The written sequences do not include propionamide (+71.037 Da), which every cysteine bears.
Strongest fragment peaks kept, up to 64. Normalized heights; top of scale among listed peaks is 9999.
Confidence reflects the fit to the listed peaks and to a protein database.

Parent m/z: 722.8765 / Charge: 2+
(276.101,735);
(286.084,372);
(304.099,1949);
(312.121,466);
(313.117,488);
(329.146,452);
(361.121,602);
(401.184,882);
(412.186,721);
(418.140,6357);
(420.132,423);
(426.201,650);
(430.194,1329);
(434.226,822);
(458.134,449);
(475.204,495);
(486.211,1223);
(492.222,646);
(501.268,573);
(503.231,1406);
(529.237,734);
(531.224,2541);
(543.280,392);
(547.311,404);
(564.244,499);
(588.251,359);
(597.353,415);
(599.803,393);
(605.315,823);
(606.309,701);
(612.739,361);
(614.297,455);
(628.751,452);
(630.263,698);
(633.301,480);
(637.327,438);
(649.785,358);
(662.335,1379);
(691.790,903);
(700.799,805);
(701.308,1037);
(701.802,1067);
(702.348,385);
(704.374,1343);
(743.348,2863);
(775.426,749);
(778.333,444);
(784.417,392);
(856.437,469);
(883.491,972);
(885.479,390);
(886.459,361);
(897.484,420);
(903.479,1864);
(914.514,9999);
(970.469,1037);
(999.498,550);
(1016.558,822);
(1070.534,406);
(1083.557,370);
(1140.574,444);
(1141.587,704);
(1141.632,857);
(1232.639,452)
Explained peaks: 276.101 -> a2, 286.084 -> b2-H2O, 304.099 -> b2, 418.140 -> b3, 475.204 -> y4-NH3, 492.222 -> y4, 503.231 -> a4, 531.224 -> b4, 605.315 -> y5, 704.374 -> y6, 897.484 -> y8-NH3, 914.514 -> y8, 1141.632 -> y10
Best candidate: CENIPIVLCGNK
ID confidence: secure, 99%
Modified residues: only the fixed ones | Formula: C61H105N17O19S2 | Monoisotopic mass: 1443.7214 Da | Precursor mass error: +11.8 ppm | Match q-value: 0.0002 | Source protein: GTP-binding nuclear protein Ran (RAN, P62826) | Residues: 112-123 | Species: Homo sapiens | Order taken from the database: C1-E2, P5-I6, C9-K12

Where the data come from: Organism: Homo sapiens. Sample conditions: material: cerebral cortex; clinical group: Alzheimer disease; extract: sarkosyl-insoluble fraction. Digested with trypsin. Acquisition instrument: timsTOF Pro.